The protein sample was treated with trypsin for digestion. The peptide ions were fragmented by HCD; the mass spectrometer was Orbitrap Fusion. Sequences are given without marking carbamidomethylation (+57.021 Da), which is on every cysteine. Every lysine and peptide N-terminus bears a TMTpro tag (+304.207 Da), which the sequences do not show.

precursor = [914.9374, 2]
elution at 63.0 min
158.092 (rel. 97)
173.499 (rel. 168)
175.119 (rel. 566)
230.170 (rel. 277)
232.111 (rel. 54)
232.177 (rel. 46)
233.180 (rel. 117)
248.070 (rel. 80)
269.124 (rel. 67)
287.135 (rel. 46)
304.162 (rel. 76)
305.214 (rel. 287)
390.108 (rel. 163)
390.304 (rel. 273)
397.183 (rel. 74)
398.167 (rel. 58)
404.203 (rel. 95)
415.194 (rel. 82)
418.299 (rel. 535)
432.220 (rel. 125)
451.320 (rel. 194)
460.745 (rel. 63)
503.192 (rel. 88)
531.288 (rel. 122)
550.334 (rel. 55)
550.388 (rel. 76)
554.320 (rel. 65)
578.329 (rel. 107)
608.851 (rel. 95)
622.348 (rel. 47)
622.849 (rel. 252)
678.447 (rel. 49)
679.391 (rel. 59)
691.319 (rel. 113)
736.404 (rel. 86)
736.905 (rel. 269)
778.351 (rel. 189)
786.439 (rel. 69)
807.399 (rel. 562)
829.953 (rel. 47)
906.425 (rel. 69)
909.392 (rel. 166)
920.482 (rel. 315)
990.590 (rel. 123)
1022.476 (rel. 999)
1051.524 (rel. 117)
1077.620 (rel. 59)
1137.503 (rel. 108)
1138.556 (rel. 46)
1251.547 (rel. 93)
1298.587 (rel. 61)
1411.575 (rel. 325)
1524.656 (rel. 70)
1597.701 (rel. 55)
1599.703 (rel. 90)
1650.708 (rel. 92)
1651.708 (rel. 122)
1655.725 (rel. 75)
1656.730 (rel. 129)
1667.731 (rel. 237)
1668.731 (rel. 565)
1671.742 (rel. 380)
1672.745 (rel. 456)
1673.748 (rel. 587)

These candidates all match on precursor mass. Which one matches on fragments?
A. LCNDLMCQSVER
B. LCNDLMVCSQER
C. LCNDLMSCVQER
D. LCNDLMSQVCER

Candidate C: LCNDLMSCVQER.

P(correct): 99%
Peak assignments:
y1	175.119
y2	304.162
y3	432.220
y4	531.288
y5	691.319
y6	778.351
y7	909.392
y8	1022.476
y9	1137.503
y10	1251.547
y11	1411.575
b1	418.299
b2	578.329
b4	807.399
b5	920.482
b6	1051.524
b7	1138.556
b8	1298.587
y1-NH3	158.092
y2-NH3	287.135
y3-NH3	415.194
a1	390.304
a2	550.334
precursor-NH3^2	906.425
internal-SC	248.070
internal-CND	390.108
internal-CNDL	503.192
tag ion	305.214